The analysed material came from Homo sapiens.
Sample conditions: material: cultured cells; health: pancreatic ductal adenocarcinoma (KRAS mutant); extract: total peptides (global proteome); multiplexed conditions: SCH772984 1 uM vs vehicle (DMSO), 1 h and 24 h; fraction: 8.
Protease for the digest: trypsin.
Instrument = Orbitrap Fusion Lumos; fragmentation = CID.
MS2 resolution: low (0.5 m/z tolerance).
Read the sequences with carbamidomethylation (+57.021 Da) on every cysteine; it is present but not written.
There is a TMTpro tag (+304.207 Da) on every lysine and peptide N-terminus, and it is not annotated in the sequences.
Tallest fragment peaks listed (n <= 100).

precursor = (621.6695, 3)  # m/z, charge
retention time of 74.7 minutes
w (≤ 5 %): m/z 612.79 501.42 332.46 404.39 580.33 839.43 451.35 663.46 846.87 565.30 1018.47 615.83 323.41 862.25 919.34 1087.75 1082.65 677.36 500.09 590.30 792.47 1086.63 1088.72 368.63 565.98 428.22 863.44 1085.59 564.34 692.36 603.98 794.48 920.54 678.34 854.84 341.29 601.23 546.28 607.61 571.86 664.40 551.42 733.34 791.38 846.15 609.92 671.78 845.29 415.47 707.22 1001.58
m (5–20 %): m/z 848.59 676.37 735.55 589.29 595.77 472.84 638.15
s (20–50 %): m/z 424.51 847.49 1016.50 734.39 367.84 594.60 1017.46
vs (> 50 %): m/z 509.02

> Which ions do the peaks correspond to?
589.29 (y5), 676.37 (y6 +S), 919.34 (y8 +GW), 1016.50 (y9 +P), 509.02 (y9^2), 565.30 (y10^2 +L), 663.46 (b4), 734.39 (b5 +A), 367.84 (b5^2), 847.49 (b6 +L), 424.51 (b6^2), 472.84 (b7^2 +P), 1001.58 (b8 +G), 501.42 (b8^2), 594.60 (b9^2 +W), 590.30 (y5+i), 664.40 (b4+i), 735.55 (b5+i), 848.59 (b6+i), 920.54 (y8+i), 1017.46 (y9+i)

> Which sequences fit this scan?
ATSVALPGWSPSETR
ID confidence: very high, 99%

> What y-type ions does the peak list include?
y5, y6, y8, y9 and y10.